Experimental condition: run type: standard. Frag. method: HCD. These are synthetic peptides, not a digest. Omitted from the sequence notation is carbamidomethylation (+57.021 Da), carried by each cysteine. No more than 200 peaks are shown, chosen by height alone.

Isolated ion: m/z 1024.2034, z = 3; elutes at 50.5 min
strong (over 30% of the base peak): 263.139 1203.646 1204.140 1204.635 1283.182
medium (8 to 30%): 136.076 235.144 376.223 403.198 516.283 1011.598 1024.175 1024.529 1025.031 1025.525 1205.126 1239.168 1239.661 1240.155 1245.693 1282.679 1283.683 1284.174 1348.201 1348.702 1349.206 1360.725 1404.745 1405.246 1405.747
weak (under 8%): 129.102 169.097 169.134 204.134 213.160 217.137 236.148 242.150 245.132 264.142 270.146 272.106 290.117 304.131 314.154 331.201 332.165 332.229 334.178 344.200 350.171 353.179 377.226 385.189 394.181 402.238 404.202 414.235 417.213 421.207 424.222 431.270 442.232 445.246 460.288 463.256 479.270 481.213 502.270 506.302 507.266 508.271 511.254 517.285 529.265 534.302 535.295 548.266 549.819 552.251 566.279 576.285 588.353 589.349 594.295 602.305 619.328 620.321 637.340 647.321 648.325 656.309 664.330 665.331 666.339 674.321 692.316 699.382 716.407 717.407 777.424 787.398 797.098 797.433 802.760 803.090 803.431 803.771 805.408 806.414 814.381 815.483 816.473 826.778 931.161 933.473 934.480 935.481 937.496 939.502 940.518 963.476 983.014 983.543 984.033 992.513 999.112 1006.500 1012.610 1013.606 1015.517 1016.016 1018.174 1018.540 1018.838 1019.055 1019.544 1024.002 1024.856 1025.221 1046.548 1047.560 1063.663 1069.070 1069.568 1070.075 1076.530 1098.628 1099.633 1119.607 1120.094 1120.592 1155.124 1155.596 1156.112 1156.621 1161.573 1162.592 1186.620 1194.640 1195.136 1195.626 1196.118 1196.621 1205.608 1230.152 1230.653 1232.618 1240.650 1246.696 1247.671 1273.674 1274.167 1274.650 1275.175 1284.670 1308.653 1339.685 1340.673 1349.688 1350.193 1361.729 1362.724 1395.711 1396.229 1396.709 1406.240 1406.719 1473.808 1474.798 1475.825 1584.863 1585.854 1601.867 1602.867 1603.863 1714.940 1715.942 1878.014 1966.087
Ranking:
* YVLMSAPATTASYIQLDFSPVVQQQKGK, 99%
Calculated monoisotopic mass: 3069.5845 Da | Intensity explained: 74%
Assignments: 129.102 (y1-H2O) | 136.076 (imm Y) | 169.097 (internal-AP) | 204.134 (y2) | 213.160 (internal-VL) | 235.144 (a2) | 236.148 (a2+i) | 242.150 (internal-IQ) | 245.132 (b2-H2O) | 263.139 (b2) | 264.142 (b2+i) | 270.146 (internal-PAT) | 272.106 (internal-MSA-H2O) | 290.117 (internal-MSA) | 314.154 (internal-LMS-H2O) | 332.165 (internal-LMS) | 332.229 (y3) | 344.200 (internal-VLM) | 376.223 (b3) | 377.226 (b3+i) | 442.232 (internal-PATTA) | 460.288 (y4) | 479.270 (a4) | 506.302 (y9²⁺) | 507.266 (b4) | 508.271 (b4+i) | 529.265 (internal-PATTAS) | 549.819 (y10²⁺) | 576.285 (b5-H2O) | 588.353 (y5) | 594.295 (b5) | 637.340 (a6) | 647.321 (b6-H2O) | 648.325 (b6-H2O+i) | 665.331 (b6) | 666.339 (b6+i) | 699.382 (y6-NH3) | 716.407 (y6) | 717.407 (y6+i) | 815.483 (y7) | 939.502 (y16²⁺) | 983.014 (y17²⁺) | 1011.598 (y9) | 1012.610 (y9+i) | 1013.606 (y9+2i) | 1018.540 (y18²⁺) | 1069.070 (y19²⁺) | 1069.568 (y19²⁺+i) | 1070.075 (y19²⁺+2i) | 1098.628 (y10) | 1099.633 (y10+i) | 1119.607 (y20²⁺) | 1155.124 (y21²⁺) | 1194.640 (y22-H2O²⁺) | 1195.136 (y22-NH3²⁺) | 1203.646 (y22²⁺) | 1204.140 (y22²⁺+i) | 1204.635 (y22²⁺+2i) | 1205.126 (y22²⁺+3i) | 1230.152 (y23-H2O²⁺) | 1230.653 (y23-H2O²⁺+i) | 1239.168 (y23²⁺) | 1239.661 (y23²⁺+i) | 1240.155 (y23²⁺+2i) | 1240.650 (y23²⁺+3i) | 1245.693 (y11) | 1246.696 (y11+i) | 1273.674 (y24-H2O²⁺) | 1274.167 (y24-NH3²⁺) | 1282.679 (y24²⁺) | 1283.182 (y24²⁺+i) | 1283.683 (y24²⁺+2i) | 1284.174 (y24²⁺+3i) | 1339.685 (y25-NH3²⁺) | 1348.201 (y25²⁺) | 1348.702 (y25²⁺+i) | 1349.206 (y25²⁺+2i) | 1360.725 (y12) | 1361.729 (y12+i) | 1362.724 (y12+2i) | 1395.711 (y26-H2O²⁺) | 1404.745 (y26²⁺) | 1405.246 (y26²⁺+i) | 1405.747 (y26²⁺+2i) | 1406.240 (y26²⁺+3i) | 1473.808 (y13) | 1584.863 (y14-NH3) | 1585.854 (y14-NH3+i) | 1601.867 (y14) | 1602.867 (y14+i) | 1603.863 (y14+2i) | 1714.940 (y15) | 1715.942 (y15+i) | 1878.014 (y16)